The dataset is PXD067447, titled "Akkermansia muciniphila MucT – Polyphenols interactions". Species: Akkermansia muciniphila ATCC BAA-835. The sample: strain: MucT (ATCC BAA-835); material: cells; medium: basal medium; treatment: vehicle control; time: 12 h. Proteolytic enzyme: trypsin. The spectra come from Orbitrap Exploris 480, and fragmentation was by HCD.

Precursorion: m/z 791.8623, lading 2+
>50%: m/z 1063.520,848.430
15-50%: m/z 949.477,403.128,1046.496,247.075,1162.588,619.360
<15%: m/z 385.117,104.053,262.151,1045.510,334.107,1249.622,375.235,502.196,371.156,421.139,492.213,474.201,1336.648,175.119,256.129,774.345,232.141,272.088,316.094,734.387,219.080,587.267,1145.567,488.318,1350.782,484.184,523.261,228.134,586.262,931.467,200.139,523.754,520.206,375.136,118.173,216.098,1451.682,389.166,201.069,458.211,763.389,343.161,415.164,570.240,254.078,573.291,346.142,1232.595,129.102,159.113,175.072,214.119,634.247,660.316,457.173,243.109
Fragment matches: 1063.52 -> y10, 848.43 -> y8, 949.48 -> y9, 403.13 -> b4-H2O, 1046.50 -> y10-NH3, 247.08 -> b2, 1162.59 -> y11, 619.36 -> y5, 104.05 -> imm M, 262.15 -> y2, 1045.51 -> y10-H2O, 334.11 -> b3, 1249.62 -> y12, 375.24 -> y3, 502.20 -> b5-H2O, 421.14 -> b4, 492.21 -> a5, 1336.65 -> y13, 175.12 -> y1, 316.09 -> b3-H2O, 734.39 -> y6, 219.08 -> a2, 1145.57 -> y11-NH3, 488.32 -> y4, 523.26 -> y10-H2O 2+, 931.47 -> y9-H2O, 523.75 -> y10-NH3 2+, 520.21 -> b5, 216.10 -> internal NT, 1451.68 -> y14, 389.17 -> internal DSSV, 1232.60 -> y12-NH3, 175.07 -> internal SS, 214.12 -> internal VN, 634.25 -> b6, 660.32 -> y13-NH3 2+
Putative peptide: MDSSVNTGGDMLLSR (confidence 0.99)
Monoisotopic mass: 1581.7127 Da
Explained intensity: 80%
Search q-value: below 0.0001
Protein match: TonB-dependent receptor (Amuc_0336, B2UMW9)
Protein positions: 106-120
Protein's organism: Akkermansia muciniphila
Residues whose order the peaks leave open: none